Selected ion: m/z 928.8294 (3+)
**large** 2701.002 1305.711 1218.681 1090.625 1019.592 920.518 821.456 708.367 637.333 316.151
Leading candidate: QLSQHALQTSASGGLSGAAVVLAADYLR (prob. 90%)
Elemental formula: C120H198N36O40 | Theoretical neutral mass: 2783.4566 Da | Error: +3.5 ppm | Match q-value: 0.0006 | Taxon: Chlamydomonas reinhardtii | Observed mass: 2783.466 Da | Order taken from the database: Q1-L15, G17-A18, A24-R28
Ions assigned: {"920.518": "y8", "1305.711": "y13", "1019.592": "y9", "821.456": "y7", "708.367": "y6", "1090.625": "y10", "1218.681": "y12", "637.333": "y5"}

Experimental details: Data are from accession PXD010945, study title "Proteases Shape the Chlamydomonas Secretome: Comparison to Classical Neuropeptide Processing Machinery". This one is from Chlamydomonas reinhardtii. Recorded for this sample: material: soluble secretome of mating gametes; extract: SDS-PAGE gel slice, tryptic digest. Proteins were cut into peptides with trypsin. MS used: Orbitrap Fusion.